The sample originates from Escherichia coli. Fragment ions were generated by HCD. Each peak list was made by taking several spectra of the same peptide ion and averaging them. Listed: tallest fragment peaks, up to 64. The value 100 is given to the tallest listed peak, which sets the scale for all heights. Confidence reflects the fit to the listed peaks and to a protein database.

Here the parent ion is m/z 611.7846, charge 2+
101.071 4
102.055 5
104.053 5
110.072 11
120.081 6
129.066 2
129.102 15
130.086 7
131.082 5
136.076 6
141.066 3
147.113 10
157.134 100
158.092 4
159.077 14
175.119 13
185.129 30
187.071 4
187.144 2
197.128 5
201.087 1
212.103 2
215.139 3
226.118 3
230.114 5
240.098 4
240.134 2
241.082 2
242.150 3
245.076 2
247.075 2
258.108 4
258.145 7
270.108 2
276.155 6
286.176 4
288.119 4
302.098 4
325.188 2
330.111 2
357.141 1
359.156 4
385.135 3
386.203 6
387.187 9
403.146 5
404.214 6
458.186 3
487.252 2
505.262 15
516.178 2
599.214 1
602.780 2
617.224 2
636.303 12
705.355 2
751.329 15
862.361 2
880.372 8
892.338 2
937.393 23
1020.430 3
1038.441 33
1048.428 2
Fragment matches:
147.113,y1 +K
276.155,y2 +E
404.214,y3 +Q
505.262,y4 +T
636.303,y5 +M
751.329,y6 +D
880.372,y7 +E
937.393,y8 +G
1038.441,y9 +T
185.129,b2 +AI
286.176,b3 +T
129.102,y1-18
130.086,y1-17
258.145,y2-18
386.203,y3-18
387.187,y3-17
487.252,y4-18
862.361,y7-18
1020.430,y9-18
325.188,b4-18
157.134,a2
602.780,precursor-18^2
131.082,internal TG-28
141.066,internal TG-18
159.077,internal TG
187.071,internal GE
187.144,internal IT-28
197.128,internal IT-18
212.103,internal TQ-18
215.139,internal IT
230.114,internal TQ
240.098,internal QE-18
245.076,internal ED
247.075,internal DM
258.108,internal QE
270.108,internal TGE-18
288.119,internal TGE
302.098,internal GED
359.156,internal TQE
403.146,internal TGED
101.071,Q immonium
102.055,E immonium
104.053,M immonium
Sequences that fit: {"AITGEDMTQEK": 0.99}
Elemental formula: C49H83N13O21S
Calculated mass: 1221.5547 Da
Matched intensity: 85%
Order taken from the database: A1-I2